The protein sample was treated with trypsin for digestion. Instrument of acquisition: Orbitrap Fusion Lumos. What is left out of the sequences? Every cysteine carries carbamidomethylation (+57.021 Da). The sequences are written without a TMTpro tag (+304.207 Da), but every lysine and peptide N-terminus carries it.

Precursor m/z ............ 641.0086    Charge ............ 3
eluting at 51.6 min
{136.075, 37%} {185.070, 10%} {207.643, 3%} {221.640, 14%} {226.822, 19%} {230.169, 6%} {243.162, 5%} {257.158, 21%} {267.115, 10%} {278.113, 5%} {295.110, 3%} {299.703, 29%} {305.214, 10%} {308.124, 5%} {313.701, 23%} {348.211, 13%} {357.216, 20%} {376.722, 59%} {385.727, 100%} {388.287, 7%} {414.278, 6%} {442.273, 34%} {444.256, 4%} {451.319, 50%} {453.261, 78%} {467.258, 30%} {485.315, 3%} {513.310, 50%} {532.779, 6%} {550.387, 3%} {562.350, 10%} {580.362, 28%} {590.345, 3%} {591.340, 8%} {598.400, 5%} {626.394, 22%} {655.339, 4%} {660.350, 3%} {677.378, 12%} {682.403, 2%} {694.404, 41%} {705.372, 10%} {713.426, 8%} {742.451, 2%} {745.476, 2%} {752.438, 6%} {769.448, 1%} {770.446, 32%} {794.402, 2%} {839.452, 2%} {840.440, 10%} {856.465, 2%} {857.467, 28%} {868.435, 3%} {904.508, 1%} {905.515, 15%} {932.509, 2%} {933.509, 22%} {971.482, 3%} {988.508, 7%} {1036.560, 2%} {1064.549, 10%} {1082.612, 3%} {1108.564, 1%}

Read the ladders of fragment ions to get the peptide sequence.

Precursor (3+) at m/z 641.0086: neutral mass 1920.004 Da.

y ions: C-terminus first, starting mass water plus a proton (19.018):
y1 451.319: +432.301 = K(+304.21)
y2 580.362: +129.043 = E
y3 694.404: +114.042 = N
y4 857.467: +163.063 = Y
y5 988.508: +131.041 = M
The gap from the last y ion to the whole peptide (MH+) is 932.50, which corresponds to residues left unassigned

b series | from N-terminus | start H+ (1.007):
b1 442.273: +441.266 = H with the terminal +304.21
b2 513.310: +71.037 = A
b3 626.394: +113.084 = L/I
b4 713.426: +87.032 = S
b5 770.446: +57.020 = G
b6 933.509: +163.063 = Y
b7 1064.549: +131.040 = M

The peptide that matches is HAISGYMYNEK, with a calculated mass of 1920.006 Da. Caveat: nothing in these steps tells L from I.

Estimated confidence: firm, 99%
Peak assignments:
385.727  b5 2+
376.722  b5-H2O 2+
513.310  b2
451.319  y1
694.404  y3
136.075  imm. Y
442.273  b1
770.446  b5
467.258  b6 2+
580.362  y2
857.467  y4
313.701  b3 2+
933.509  b6
626.394  b3
257.158  b2 2+
357.216  b4 2+
905.515  a6
221.640  b1 2+
348.211  b4-H2O 2+
677.378  y3-NH3
840.440  y4-NH3
562.350  y2-H2O
305.214  whole tag
1064.549  b7
267.115  int. YM-CO
713.426  b4
988.508  y5
752.438  b5-H2O
532.779  b7 2+
414.278  a1
308.124  int. SGY
598.400  a3
278.113  int. YN
485.315  a2
971.482  y5-NH3
295.110  int. YM
1036.560  a7
839.452  y4-H2O
742.451  a5